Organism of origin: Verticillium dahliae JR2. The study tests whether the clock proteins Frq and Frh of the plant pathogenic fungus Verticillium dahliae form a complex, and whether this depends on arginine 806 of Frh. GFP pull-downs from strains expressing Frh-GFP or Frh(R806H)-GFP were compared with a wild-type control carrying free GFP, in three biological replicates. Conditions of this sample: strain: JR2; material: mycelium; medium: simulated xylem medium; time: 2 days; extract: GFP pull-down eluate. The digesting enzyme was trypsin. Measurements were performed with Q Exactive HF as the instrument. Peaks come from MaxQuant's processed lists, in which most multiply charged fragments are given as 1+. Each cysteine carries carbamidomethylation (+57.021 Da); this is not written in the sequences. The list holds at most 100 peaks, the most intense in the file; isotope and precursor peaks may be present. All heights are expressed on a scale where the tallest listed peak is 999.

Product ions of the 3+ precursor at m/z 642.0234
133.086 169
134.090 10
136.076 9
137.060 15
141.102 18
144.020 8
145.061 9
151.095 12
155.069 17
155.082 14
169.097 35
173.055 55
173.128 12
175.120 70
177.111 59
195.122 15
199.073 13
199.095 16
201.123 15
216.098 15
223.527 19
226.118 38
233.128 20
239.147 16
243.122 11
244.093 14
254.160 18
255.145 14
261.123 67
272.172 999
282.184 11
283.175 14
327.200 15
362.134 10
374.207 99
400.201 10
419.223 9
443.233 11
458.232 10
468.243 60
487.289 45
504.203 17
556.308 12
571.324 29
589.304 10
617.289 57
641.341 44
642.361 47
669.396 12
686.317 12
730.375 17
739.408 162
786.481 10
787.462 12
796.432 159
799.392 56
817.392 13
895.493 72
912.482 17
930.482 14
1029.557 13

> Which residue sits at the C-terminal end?
Arginine (R).

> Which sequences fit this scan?
DGAPYILSLVVGPALADPR (0.99)

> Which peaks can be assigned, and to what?
| m/z | ion |
|---|---|
| 136.08 | Y immonium |
| 141.10 | internal AP-CO |
| 145.06 | a2 |
| 155.08 | internal GP |
| 169.10 | internal AP |
| 173.06 | b2 |
| 173.13 | internal LS-CO |
| 175.12 | y1 |
| 201.12 | internal LS |
| 216.10 | a3 |
| 226.12 | internal GAP |
| 233.13 | internal PY-CO |
| 244.09 | b3 |
| 254.16 | y2-H2O |
| 255.15 | y2-NH3 |
| 261.12 | internal PY |
| 272.17 | y2 |
| 374.21 | internal PYI |
| 458.23 | y4 |
| 468.24 | internal PALAD |
| 487.29 | internal PYIL |
| 504.20 | b5 |
| 571.32 | y5 |
| 617.29 | b6 |
| 730.38 | b7 |
| 739.41 | y7 |
| 796.43 | y8 |
| 799.39 | b8-H2O |
| 817.39 | b8 |
| 895.49 | y9 |
| 912.48 | b9-H2O |
| 930.48 | b9 |
| 1029.56 | b10 |

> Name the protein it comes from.
Stress-response A/B barrel domain-containing protein (BJF96_g3860, A0A2J8EEQ1), residues 128 to 146.

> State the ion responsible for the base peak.
Ion: y2. m/z: 272.172. Corresponds to the last 2 residues (PR), charge 1+.

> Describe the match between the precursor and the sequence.
theoretical_mz=642.0228; error=+0.9 ppm.